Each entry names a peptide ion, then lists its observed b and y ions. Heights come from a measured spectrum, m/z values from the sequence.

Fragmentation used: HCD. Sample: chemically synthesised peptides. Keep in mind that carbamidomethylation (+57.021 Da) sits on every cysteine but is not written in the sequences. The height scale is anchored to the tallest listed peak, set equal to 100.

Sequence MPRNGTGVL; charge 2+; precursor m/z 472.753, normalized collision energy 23
132.10 47 y1
231.17 10 y2
288.19 2 y3
329.16 1 b6^2+
357.67 17 b7^2+
385.20 3 b3
407.21 56 b8^2+
499.24 2 b4
556.27 2 b5
657.31 14 b6
714.34 75 b7
716.40 6 y7
813.40 100 b8

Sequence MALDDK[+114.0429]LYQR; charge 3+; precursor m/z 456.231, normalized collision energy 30
175.12 32 y1
203.08 26 b2
303.18 30 y2
316.17 5 b3
411.24 8 y5^2+
431.20 6 b4
466.24 100 y3
468.75 8 y6^2+
526.26 19 y7^2+
579.32 65 y4
582.80 15 y8^2+
618.32 9 y9^2+
821.46 12 y5
936.49 15 y6
1051.52 31 y7

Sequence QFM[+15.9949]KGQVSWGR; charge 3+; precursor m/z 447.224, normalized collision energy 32
175.12 13 y1
232.14 21 y2
253.13 4 y4^2+
276.13 4 b2
304.65 3 b5^2+
395.20 8 y7^2+
418.22 43 y3
423.17 2 b3
459.25 6 y8^2+
505.25 100 y4
532.77 5 y9^2+
604.32 25 y5
606.30 2 y10^2+
608.29 9 b5
732.38 3 y6
736.34 2 b6
789.40 11 y7
917.50 3 y8

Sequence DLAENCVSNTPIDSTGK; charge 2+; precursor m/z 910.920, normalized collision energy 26
147.11 3 y1
204.13 13 y2
229.12 29 b2
300.16 26 b3
305.18 12 y3
392.21 20 y4
429.20 14 b4
507.24 28 y5
543.24 12 b5
620.33 3 y6
639.80 2 y12^2+
696.82 5 y13^2+
703.27 18 b6
717.38 89 y7
761.35 4 y14^2+
796.86 7 y15^2+
802.34 11 b7
818.43 28 y8
889.37 4 b8
932.47 22 y9
1019.50 100 y10
1104.46 14 b10
1118.57 34 y11
1278.60 21 y12
1314.60 1 b12
1392.64 23 y13
1521.68 7 y14
1592.72 2 y15

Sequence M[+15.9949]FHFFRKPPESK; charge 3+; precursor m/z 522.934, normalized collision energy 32
147.11 39 y1
234.14 81 y2
279.15 5 y5^2+
295.11 6 b2
363.19 2 y3
421.25 3 y7^2+
432.17 13 b3
441.71 2 b6^2+
460.24 8 y4
494.78 12 y8^2+
505.76 6 b7^2+
554.28 9 b8^2+
557.29 29 y5
568.32 52 y9^2+
579.24 3 b4
602.81 2 b9^2+
636.85 100 y10^2+
667.33 27 b10^2+
685.39 4 y6
710.38 35 y11^2+
882.41 2 b6
988.56 5 y8
1010.50 3 b7
1135.63 4 y9

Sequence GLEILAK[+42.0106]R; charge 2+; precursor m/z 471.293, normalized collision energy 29
171.11 55 b2
175.12 15 y1
265.18 13 y4^2+
300.16 51 b3
345.22 16 y2
413.24 13 b4
416.26 71 y3
529.35 100 y4
642.43 61 y5
771.47 40 y6

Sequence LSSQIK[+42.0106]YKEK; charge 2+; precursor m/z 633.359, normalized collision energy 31
147.11 23 y1
201.12 44 b2
276.16 22 y2
288.16 2 b3
404.25 26 y3
416.21 19 b4
425.76 4 y6^2+
489.78 12 y7^2+
529.30 8 b5
533.30 93 y8^2+
560.31 1 b9^2+
567.31 49 y4
576.82 100 y9^2+
699.40 5 b6
737.42 84 y5
850.50 67 y6
862.47 3 b7
978.56 17 y7
1065.59 50 y8
1119.60 7 b9
1152.63 30 y9

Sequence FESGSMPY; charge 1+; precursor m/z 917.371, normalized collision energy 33
182.08 2 y1
277.12 26 b2
279.13 100 y2
364.15 7 b3
410.17 10 y3
421.17 2 b4
508.20 7 b5
639.24 2 b6

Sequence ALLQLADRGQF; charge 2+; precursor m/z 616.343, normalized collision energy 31
166.09 9 y1
185.13 62 b2
294.14 1 y2
298.21 25 b3
426.27 15 b4
467.74 3 y8^2+
507.27 12 y4
524.28 4 y9^2+
539.36 6 b5
622.29 21 y5
693.33 84 y6
806.42 100 y7
881.52 4 b8
934.47 57 y8
938.54 5 b9
1047.56 30 y9
1066.60 4 b10